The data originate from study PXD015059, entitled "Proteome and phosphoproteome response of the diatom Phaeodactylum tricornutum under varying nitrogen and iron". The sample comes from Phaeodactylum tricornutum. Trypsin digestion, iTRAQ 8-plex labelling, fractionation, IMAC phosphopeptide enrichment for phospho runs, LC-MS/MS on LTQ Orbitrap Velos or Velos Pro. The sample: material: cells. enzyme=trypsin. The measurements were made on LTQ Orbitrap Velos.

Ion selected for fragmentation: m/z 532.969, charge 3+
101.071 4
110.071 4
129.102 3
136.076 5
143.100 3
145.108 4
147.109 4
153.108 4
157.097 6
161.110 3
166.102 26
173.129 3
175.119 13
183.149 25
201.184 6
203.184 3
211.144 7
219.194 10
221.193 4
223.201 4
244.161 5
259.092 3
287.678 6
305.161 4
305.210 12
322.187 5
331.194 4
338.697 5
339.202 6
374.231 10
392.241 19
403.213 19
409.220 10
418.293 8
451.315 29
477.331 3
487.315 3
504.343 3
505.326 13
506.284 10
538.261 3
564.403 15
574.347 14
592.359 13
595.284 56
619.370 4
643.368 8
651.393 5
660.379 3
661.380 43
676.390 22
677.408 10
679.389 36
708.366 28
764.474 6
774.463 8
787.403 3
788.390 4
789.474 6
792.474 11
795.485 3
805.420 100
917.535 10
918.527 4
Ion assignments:
175.12 y1
183.15 LP-CO internal
211.14 LP internal
305.16 y2-NH3
305.21 intact tag
322.19 y2
392.24 b1
403.21 y7 2+
409.22 y3
477.33 a2
487.32 b2-H2O
505.33 b2
538.26 y4
574.35 b3-H2O
592.36 b3
595.28 y5
651.39 a4
661.38 b4-H2O
679.39 b4
708.37 y6
774.46 b5-H2O
787.40 y7-H2O
788.39 y7-NH3
792.47 b5
805.42 y7
Proposed peptide: [+304.2054]-SLSSLPIGESFR [0.99]
Modified residues: an iTRAQ 8-plex tag on the N-terminus | Molecular formula: C64[13C]7H117N18[15N]O22 | Calculated mass: 1595.8826 Da | Explained intensity: 62% | Cleavages seen: 11 of 11 | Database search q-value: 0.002 | From protein: Uncharacterized protein (PHATRDRAFT_49264, B7GA13) | Position in protein: 1459-1470 | Organism: Phaeodactylum tricornutum | Order taken from the database: none